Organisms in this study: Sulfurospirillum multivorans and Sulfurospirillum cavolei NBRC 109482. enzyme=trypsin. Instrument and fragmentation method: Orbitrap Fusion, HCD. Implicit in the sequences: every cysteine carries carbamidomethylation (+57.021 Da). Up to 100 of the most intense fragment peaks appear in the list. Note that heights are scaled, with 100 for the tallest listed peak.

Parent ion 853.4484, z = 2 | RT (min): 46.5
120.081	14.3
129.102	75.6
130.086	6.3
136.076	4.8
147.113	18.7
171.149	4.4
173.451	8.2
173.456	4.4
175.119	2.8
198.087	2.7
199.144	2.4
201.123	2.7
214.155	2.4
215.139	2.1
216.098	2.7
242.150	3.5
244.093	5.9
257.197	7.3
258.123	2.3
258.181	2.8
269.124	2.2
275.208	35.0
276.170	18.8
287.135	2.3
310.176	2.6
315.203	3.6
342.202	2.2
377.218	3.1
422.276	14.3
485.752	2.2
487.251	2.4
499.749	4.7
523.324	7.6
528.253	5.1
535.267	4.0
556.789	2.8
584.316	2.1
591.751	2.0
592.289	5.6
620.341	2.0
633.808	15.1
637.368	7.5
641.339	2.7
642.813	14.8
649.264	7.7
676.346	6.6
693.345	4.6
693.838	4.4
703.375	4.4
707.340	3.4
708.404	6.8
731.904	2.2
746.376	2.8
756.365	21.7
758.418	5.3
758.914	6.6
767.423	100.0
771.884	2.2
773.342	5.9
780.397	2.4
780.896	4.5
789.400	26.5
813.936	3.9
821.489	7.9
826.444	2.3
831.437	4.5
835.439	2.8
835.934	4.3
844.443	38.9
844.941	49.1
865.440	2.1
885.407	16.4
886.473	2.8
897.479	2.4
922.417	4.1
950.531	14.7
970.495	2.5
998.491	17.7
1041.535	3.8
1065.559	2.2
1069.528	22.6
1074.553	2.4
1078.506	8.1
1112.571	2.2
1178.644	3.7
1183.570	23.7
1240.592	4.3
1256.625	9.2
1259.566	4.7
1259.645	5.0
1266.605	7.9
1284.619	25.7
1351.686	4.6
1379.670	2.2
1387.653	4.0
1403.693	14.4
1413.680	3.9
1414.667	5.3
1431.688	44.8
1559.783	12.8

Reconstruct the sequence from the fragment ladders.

Precursor: m/z 853.4484; charge: 2+; neutral mass: 1704.882 Da.

For the y series, read from the C-terminus and start from water plus a proton (19.018):
y1 147.113: +128.095 = K
y2 275.208: +128.095 = K
y3 422.276: +147.068 = F
y4 523.324: +101.048 = T
y5 637.368: +114.044 = N
y6 708.404: +71.036 = A
y7 821.489: +113.085 = L/I
y8 950.531: +129.042 = E
y9 1065.559: +115.028 = D
y10 1178.644: +113.085 = L/I
Intact peptide (MH+) less the final y ion: 527.25 = a gap of unknown composition

For the b series, read from the N-terminus and start from a proton (1.007):
b? 244.093: +243.086 = possibly D + Q, or E + N, or G + W (order not shown)
b? 528.253: +284.160 = possibly Q + R (order not shown)
b? 641.339: +113.086 = L/I
b? 756.365: +115.026 = D
b? 885.407: +129.042 = E
b? 998.491: +113.084 = L/I
b? 1069.528: +71.037 = A
b? 1183.570: +114.042 = N
b? 1284.619: +101.049 = T
b? 1431.688: +147.069 = F
b? 1559.783: +128.095 = K
From the last b ion to the whole peptide (MH+, less water): 128.10 = K

Reading, N- to C-terminus: (243.086 Da)(284.160 Da)LDELANTFKK (unresolved stretches are given as masses). I and L are not distinguished.

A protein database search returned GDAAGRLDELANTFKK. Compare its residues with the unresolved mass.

GDA weighs 243.086, for the gap of 243.086.
AGR weighs 284.160, for the gap of 284.160.
The peptide's calculated mass is 1704.879 Da.

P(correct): 0.99
Identified fragments: 147.113 is y1 +K, 275.208 is y2 +K, 422.276 is y3 +F, 523.324 is y4 +T, 637.368 is y5 +N, 708.404 is y6 +A, 821.489 is y7 +L, 950.531 is y8 +E, 1065.559 is y9 +D, 1178.644 is y10 +L, 731.904 is y13++ +AGR, 767.423 is y14++ +A, 244.093 is b3 +GDA, 528.253 is b6 +AGR, 641.339 is b7 +L, 756.365 is b8 +D, 885.407 is b9 +E, 998.491 is b10 +L, 499.749 is b10++, 1069.528 is b11 +A, 535.267 is b11++, 1183.570 is b12 +N, 592.289 is b12++, 1284.619 is b13 +T, 642.813 is b13++, 1431.688 is b14 +F, 1559.783 is b15 +K, 780.397 is b15++, 129.102 is y1-H2O, 130.086 is y1-NH3, 257.197 is y2-H2O, 258.181 is y2-NH3, 620.341 is y5-NH3, 758.418 is y14-H2O++, 758.914 is y14-NH3++, 1266.605 is b13-H2O, 633.808 is b13-H2O++, 1413.680 is b14-H2O, 1414.667 is b14-NH3, 707.340 is b14-H2O++, 771.884 is b15-NH3++, 216.098 is a3, 970.495 is a10, 1041.535 is a11, 1256.625 is a13, 1403.693 is a14, 844.443 is prec-H2O++, 844.941 is prec-NH3++, 269.124 is int(ANT-H2O), 276.170 is int(FK), 287.135 is int(ANT), 377.218 is int(TFK), 120.081 is Imm-F, 780.896 is b15++ M+1